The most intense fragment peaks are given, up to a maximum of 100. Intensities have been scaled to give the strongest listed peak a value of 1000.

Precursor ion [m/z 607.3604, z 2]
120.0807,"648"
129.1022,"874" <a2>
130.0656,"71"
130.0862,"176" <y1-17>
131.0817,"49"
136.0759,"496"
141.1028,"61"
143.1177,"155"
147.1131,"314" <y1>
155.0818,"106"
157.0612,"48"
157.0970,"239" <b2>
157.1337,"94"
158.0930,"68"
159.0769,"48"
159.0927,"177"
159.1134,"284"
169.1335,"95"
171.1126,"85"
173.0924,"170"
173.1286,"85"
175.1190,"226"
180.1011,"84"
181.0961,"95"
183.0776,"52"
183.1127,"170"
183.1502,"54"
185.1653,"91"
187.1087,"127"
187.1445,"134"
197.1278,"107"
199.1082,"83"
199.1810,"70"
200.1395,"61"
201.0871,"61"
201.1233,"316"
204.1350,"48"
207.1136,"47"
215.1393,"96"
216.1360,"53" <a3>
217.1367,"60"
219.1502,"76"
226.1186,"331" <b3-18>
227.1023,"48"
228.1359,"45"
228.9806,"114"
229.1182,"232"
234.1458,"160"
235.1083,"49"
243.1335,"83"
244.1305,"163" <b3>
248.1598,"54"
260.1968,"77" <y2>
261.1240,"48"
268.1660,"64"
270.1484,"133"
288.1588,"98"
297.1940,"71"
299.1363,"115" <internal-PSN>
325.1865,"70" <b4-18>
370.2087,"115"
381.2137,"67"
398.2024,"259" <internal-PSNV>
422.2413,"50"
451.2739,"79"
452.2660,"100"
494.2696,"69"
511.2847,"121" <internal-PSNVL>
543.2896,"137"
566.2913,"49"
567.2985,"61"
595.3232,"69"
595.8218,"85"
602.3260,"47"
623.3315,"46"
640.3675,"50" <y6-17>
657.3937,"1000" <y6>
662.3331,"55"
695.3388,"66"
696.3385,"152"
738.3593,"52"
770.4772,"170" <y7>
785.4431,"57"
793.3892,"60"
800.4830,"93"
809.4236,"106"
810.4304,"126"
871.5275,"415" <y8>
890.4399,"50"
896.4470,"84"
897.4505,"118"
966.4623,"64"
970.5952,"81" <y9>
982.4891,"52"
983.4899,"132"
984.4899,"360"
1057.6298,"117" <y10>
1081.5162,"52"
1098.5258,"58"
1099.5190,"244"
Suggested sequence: GVSVTIPSNVLK 0.99
Calculated mass: 1212.7078 Da; Intensity explained: 34%; Bond coverage: 7 of 11; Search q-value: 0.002; Specificity: one end was not made by the enzyme; Residues whose order the peaks leave open: G1-V2, P7-V10

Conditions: Sample conditions: organism: Metallosphaera javensis; material: whole cells; treatment: none (host monoculture). Digestion of the proteins employed trypsin. Spectra from Orbitrap Exploris 480, fragmentation method HCD.